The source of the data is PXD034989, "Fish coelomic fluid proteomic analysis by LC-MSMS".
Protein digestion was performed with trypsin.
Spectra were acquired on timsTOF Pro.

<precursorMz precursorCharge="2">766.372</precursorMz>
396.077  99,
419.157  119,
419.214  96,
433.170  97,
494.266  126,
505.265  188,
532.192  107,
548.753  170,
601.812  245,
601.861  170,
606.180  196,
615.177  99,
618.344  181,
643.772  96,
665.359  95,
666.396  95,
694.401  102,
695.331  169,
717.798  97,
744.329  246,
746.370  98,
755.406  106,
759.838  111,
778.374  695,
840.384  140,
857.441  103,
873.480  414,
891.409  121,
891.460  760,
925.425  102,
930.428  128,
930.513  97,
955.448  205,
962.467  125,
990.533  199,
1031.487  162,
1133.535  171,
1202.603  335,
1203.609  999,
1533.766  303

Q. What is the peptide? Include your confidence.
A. EEAPDVLC[Carbamidomethyl]LQETK
How sure: very high
Other candidates: none close

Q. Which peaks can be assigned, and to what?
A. 505.265 (y4) | 601.812 (y10^2) | 618.344 (y5) | 778.374 (y6) | 891.460 (y7) | 990.533 (y8) | 1202.603 (y10)

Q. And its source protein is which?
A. exodeoxyribonuclease III (apex1, A0A8D0CSS5, Sander lucioperca), residues 80 to 92.

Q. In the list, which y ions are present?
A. y4, y5, y6, y7, y8 and y10.

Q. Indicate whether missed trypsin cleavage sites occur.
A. Count: 0.